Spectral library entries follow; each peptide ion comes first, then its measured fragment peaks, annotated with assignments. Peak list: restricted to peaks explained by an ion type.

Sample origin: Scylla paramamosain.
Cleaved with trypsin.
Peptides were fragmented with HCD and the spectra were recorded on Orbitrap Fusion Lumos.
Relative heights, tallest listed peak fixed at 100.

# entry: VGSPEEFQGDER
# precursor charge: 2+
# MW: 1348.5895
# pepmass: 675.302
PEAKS
101.071/12 <imm. Q>
102.055/12 <imm. E>
112.087/9 <imm. R-NH3>
120.081/24 <imm. F>
129.102/63 <a2>
157.097/32 <b2>
158.092/18 <y1-NH3>
167.082/9 <int. SP-H2O>
175.119/100 <y1>
185.092/13 <int. SP>
199.108/34 <int. PE-CO>
226.119/15 <b3-H2O>
227.103/37 <int. PE>
244.129/9 <b3>
276.135/7 <int. FQ>
304.162/92 <y2>
356.145/25 <int. PEE>
476.210/18 <y4>
587.244/9 <y5-NH3>
604.269/17 <y5>
751.337/53 <y6>
862.369/14 <y7-H2O>
880.379/63 <y7>
991.411/17 <y8-H2O>
1009.421/48 <y8>
1106.475/37 <y9>
1250.529/16 <y11>
//
Match confidence: 99%

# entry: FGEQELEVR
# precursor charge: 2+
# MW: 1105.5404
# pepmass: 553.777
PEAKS
101.071/6 <imm. Q>
102.055/12 <imm. E>
120.081/100 <imm. F>
158.092/8 <y1-NH3>
159.076/6 <int. GE-CO>
175.119/42 <y1>
177.102/14 <a2>
187.071/8 <int. GE>
205.097/22 <b2>
215.139/4 <int. EL-CO>
240.098/11 <int. EQ-H2O>
243.134/7 <int. EL>
257.161/6 <y2-NH3>
258.108/8 <int. EQ>
274.187/41 <y2>
315.130/4 <int. GEQ>
334.139/6 <b3>
378.206/4 <y6-H2O(2+)>
403.230/18 <y3>
516.313/29 <y4>
627.345/8 <y5-H2O>
645.356/35 <y5>
755.403/6 <y6-H2O>
756.388/20 <y6-NH3>
773.414/33 <y6>
884.447/5 <y7-H2O>
902.457/18 <y7>
941.468/4 <y8-H2O>
942.450/7 <y8-NH3>
959.478/61 <y8>
//
Match confidence: 99%

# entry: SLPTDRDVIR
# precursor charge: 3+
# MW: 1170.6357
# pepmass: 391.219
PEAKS
112.087/6 <imm. R-NH3>
158.092/11 <y1-NH3>
173.128/100 <a2>
175.119/50 <y1>
201.123/8 <b2>
271.177/5 <y2-NH3>
288.203/6 <y2>
329.703/18 <y5(2+)>
387.217/6 <y6(2+)>
387.271/17 <y3>
437.740/24 <y7(2+)>
477.264/3 <y8-H2O(2+)>
477.753/5 <y8-NH3(2+)>
486.267/21 <y8(2+)>
488.210/6 <int. TDRD>
502.298/12 <y4>
585.262/15 <int. PTDRD>
641.372/8 <y5-NH3>
684.330/8 <int. PTDRDV>
756.399/11 <y6-NH3>
857.447/17 <y7-NH3>
//
Match confidence: 99%